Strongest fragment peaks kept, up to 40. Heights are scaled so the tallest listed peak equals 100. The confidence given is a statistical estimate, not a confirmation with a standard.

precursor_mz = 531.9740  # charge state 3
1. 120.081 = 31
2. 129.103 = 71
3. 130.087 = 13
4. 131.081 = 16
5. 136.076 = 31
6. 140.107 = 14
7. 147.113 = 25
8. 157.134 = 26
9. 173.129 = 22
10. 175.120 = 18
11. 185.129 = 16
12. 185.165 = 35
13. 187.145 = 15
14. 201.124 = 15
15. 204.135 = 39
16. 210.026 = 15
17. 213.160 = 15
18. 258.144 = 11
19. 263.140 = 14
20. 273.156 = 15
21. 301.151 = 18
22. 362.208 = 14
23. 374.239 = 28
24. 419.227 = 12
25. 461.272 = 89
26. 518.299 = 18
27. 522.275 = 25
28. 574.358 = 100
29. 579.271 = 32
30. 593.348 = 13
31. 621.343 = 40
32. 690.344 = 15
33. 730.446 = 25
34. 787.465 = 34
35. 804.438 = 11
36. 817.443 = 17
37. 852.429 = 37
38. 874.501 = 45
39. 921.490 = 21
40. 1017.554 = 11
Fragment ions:
y1 147.113
y2 204.135
y4 374.239
y5 461.272
y6 574.358
y8 730.446
y9 787.465
y10 874.501
b4 522.275
b5 621.343
b9 921.490
y1-H2O 129.103
y1-NH3 130.087
a5 593.348
int IS-CO 173.129
int VI-CO 185.165
int IS 201.124
int VI 213.160
int ISG 258.144
int YV 263.140
int VSGG 301.151
int YVV 362.208
imm. Y 136.076
Leading candidate: MKYVVVSGGVISGIGK [very high]
Modifications: none
Mass error: +2.6 ppm
Backbone bonds with an ion: 11 of 15
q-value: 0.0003
Precursor neutral mass: 1592.900 Da
Residues whose order the peaks leave open: M1-V4, G13-I14

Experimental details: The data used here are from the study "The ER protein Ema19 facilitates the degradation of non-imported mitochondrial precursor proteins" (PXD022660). The study's record names Chlamydomonas reinhardtii and Saccharomyces cerevisiae. Enzyme used for proteolysis: trypsin. These spectra were measured on Q Exactive HF. Processing: isotope clusters collapsed and converted to charge 1; other peaks left as measured.